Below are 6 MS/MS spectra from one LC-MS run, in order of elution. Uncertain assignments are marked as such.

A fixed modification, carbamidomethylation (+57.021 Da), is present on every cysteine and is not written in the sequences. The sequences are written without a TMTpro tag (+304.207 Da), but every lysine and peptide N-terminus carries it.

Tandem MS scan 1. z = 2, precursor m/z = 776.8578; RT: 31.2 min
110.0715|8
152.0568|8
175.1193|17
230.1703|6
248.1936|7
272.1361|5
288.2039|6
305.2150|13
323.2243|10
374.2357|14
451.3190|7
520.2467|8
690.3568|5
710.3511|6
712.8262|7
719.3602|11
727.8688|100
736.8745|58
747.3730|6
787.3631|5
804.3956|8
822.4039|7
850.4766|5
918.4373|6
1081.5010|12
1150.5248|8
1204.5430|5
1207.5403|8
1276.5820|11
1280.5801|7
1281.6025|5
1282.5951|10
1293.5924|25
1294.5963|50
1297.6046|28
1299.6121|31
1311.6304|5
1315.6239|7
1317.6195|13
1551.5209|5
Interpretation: S(ph)YNGGGIGSSNR
Confidence: secure, 99%
Could also be: none
Precursor neutral mass: 1551.701 Da
Ion assignments:
175.1193 → y1
272.1361 → y2-NH3
305.2150 → tag ion
520.2467 → y5
690.3568 → y7
727.8688 → parent-H3PO4++
747.3730 → y8
787.3631 → y9-NH3
804.3956 → y9
822.4039 → b6-H3PO4
918.4373 → y10
1081.5010 → y11

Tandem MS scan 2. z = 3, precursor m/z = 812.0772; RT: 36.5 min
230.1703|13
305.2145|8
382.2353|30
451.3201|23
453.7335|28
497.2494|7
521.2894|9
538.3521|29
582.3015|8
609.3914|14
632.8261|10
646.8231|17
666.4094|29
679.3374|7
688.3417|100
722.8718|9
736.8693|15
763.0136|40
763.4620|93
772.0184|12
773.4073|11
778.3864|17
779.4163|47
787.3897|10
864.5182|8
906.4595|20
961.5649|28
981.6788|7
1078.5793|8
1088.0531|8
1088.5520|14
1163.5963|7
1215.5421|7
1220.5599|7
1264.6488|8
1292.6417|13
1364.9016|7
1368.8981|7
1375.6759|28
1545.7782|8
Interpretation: TDRGGDSIGET(ph)PTPGASK
Confidence: secure, 99%
Could also be: none
Precursor neutral mass: 2433.210 Da
Ion assignments:
305.2145 → tag ion
382.2353 → y5++
451.3201 → y1
453.7335 → b6++
497.2494 → b7++
521.2894 → b2
538.3521 → y2
582.3015 → b9++
609.3914 → y3
646.8231 → b10++
666.4094 → y4
688.3417 → b11-H3PO4++
736.8693 → b12-H3PO4++
763.4620 → y5
779.4163 → parent-H3PO4+++
787.3897 → b13-H3PO4++
864.5182 → y6
906.4595 → b6
961.5649 → y7
1163.5963 → b9
1264.6488 → a10
1292.6417 → b10
1375.6759 → b11-H3PO4

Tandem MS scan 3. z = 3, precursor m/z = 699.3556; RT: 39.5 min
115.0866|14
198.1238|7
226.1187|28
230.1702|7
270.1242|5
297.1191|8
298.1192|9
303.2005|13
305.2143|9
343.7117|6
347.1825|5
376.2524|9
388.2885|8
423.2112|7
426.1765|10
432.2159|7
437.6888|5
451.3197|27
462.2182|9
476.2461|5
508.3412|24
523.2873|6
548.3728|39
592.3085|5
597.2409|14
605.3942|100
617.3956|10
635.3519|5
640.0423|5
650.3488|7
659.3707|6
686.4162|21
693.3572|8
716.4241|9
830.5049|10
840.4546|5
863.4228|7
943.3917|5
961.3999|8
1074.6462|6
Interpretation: AM(ox)S(ph)TTSISSPQPGK
Confidence: favoured, 80%
Could also be: AM(ox)ST(ph)TSISSPQPGK - outside chance, 20%
Precursor neutral mass: 2095.045 Da
Ion assignments for the leading candidate:
198.1238 → internal-PQ-CO
226.1187 → internal-PQ
303.2005 → y3++
305.2143 → tag ion
376.2524 → b1
451.3197 → y1
508.3412 → y2
523.2873 → b2
592.3085 → b3-H3PO4
605.3942 → y3
693.3572 → parent-H2O+++
716.4241 → y4-NH3
830.5049 → y5
961.3999 → b6-H2O

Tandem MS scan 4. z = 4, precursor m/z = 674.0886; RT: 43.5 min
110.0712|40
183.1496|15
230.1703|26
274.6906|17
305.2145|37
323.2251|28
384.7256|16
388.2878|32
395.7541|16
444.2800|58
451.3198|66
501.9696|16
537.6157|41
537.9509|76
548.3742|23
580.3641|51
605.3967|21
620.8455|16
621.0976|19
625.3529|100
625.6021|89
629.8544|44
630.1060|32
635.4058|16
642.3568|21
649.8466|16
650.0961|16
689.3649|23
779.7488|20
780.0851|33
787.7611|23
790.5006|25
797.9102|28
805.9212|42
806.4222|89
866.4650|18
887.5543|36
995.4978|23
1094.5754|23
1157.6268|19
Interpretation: S(ph)LSYEEPRRHS(ph)PPIEK
Confidence: uncertain, 55%
Could also be: SLS(ph)YEEPRRHS(ph)PPIEK - outside chance, 30%
Precursor neutral mass: 2692.325 Da
Ion assignments for the leading candidate:
110.0712 → immonium H
305.2145 → tag ion
395.7541 → y4++
444.2800 → y5++
451.3198 → y1
580.3641 → y2
790.5006 → y4
866.4650 → b5-H3PO4
887.5543 → y5
995.4978 → b6-H3PO4

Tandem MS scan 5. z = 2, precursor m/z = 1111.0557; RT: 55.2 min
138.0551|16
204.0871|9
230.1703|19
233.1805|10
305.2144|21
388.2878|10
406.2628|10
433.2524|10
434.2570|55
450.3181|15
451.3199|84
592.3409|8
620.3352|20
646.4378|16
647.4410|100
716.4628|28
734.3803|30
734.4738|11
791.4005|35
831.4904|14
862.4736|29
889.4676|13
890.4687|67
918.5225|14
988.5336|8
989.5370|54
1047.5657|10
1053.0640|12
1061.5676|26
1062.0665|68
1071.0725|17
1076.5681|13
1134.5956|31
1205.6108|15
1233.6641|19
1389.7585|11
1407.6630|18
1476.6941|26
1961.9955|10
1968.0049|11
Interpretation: EWNGVVSESDS(ph)PVK
Confidence: secure, 98%
Could also be: none
Precursor neutral mass: 2220.097 Da
Ion assignments:
305.2144 → tag ion
406.2628 → a1
434.2570 → b1
451.3199 → y1
592.3409 → a2
620.3352 → b2
647.4410 → y3
716.4628 → y4-H3PO4
734.3803 → b3
791.4005 → b4
831.4904 → y5-H3PO4
862.4736 → a5
890.4687 → b5
918.5225 → y6-H3PO4
989.5370 → b6
1047.5657 → y7-H3PO4
1062.0665 → parent-H3PO4++
1076.5681 → b7
1134.5956 → y8-H3PO4
1205.6108 → b8
1233.6641 → y9-H3PO4
1389.7585 → y11-H3PO4
1407.6630 → b10
1476.6941 → b11-H3PO4

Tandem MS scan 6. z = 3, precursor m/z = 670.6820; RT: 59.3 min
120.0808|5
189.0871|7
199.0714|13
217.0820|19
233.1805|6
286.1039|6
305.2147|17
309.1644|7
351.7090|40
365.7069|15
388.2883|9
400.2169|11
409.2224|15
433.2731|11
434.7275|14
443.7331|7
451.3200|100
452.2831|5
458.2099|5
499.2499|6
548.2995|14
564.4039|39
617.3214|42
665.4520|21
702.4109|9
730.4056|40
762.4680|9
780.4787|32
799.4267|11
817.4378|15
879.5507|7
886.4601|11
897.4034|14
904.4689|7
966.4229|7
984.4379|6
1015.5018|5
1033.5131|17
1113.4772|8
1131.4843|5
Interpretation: QDS(ph)LSSEVDTLK
Confidence: secure, 99%
Could also be: none
Precursor neutral mass: 2009.024 Da
Ion assignments:
189.0871 → internal-SE-CO
199.0714 → internal-SE-H2O
217.0820 → internal-SE
305.2147 → tag ion
433.2731 → b1
451.3200 → y1
548.2995 → b2
564.4039 → y2
617.3214 → b3-H3PO4
665.4520 → y3
730.4056 → b4-H3PO4
762.4680 → y4-H2O
780.4787 → y4
817.4378 → b5-H3PO4
879.5507 → y5
897.4034 → b5-H2O
904.4689 → b6-H3PO4
984.4379 → b6-H2O
1033.5131 → b7-H3PO4
1113.4772 → b7-H2O
1131.4843 → b7

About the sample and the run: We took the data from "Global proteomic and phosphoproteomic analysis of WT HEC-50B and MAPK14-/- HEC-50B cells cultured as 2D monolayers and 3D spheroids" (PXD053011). The analysed material came from Homo sapiens. Sample conditions: strain: HEC-50B; material: cells; time: 12 days culture; extract: phosphopeptides (Fe-NTA enrichment); mixed conditions: wild type and MAPK14 knockout, 2D monolayer and 3D spheroid; fraction: 2. Digested with trypsin. Instrument used: Orbitrap Exploris 480. Fragmentation used: HCD.